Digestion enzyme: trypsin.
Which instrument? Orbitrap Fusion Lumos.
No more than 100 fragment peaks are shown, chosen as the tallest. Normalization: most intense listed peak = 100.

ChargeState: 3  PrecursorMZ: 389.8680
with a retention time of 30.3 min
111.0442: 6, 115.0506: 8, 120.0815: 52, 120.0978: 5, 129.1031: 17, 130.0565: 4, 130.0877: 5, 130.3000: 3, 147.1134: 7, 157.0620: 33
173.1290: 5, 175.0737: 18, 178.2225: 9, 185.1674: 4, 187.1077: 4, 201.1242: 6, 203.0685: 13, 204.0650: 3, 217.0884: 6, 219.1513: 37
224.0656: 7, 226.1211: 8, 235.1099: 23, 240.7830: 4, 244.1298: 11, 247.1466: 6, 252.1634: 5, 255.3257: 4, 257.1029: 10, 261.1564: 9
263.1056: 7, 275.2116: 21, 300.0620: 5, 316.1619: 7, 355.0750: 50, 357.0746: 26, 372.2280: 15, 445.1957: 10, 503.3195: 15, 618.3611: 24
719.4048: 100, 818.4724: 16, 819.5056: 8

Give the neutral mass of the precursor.
M = (m/z − 1.00728) × 3 = 1166.582 Da.

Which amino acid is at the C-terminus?
K, lysine.

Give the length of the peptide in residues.
A total of 10 residues.

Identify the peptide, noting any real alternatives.
SDFVTDLDKK
Confidence: very strong

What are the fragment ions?
y1+ (147.1134), y2+ (275.2116), y4+ (503.3195), y4++ (252.1634), y5+ (618.3611), y6+ (719.4048), y7+ (818.4724), b2+ (203.0685), y1-H2O+ (129.1031), y1-NH3+ (130.0877), y3-H2O+ (372.2280), y3-NH3++ (187.1077), a2+ (175.0737), internal-VT-CO (173.1290), internal-VT (201.1242), internal-FV-CO (219.1513), internal-DF-CO (235.1099), internal-DK (244.1298), internal-FV (247.1466), internal-DF (263.1056), internal-TDLD (445.1957), imm(F) (120.0815)

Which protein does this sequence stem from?
Coatomer subunit epsilon (epsilonCOP, Q9Y0Y5), residues 275 to 284.